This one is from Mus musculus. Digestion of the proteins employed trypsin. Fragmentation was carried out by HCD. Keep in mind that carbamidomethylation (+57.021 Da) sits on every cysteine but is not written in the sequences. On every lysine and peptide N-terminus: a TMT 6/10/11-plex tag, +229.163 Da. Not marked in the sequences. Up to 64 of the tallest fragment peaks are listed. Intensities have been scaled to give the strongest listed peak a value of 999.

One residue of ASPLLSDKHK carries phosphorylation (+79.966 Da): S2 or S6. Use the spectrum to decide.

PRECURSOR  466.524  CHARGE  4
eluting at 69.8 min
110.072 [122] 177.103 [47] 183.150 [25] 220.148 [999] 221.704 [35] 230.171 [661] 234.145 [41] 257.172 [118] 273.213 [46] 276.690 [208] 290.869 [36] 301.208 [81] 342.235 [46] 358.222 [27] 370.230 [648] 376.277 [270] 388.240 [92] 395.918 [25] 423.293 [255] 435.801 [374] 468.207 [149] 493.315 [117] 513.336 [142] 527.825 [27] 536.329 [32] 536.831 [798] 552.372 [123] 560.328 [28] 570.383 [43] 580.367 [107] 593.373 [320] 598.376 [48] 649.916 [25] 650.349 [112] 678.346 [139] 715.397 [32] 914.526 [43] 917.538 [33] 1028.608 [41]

Localized to S2: AS[+79.9663]PLLSDKHK. b2 at 468.207, y5^2 at 536.831 and y6^2 at 593.373: consistent with S2, not with S6.

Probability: 99%
Annotation:
110.072 imm. H
230.171 cleaved tag
257.172 y2^2
273.213 a1
290.869 y3^3
301.208 b1
358.222 y5^3
370.230 b2-H3PO4
376.277 y1
395.918 y6^3
435.801 y3^2
468.207 b2
493.315 y4^2
513.336 y2
527.825 y5-H2O^2
536.831 y5^2
560.328 int. SDK
580.367 b4-H3PO4
593.373 y6^2
649.916 y7^2
650.349 a4
678.346 b4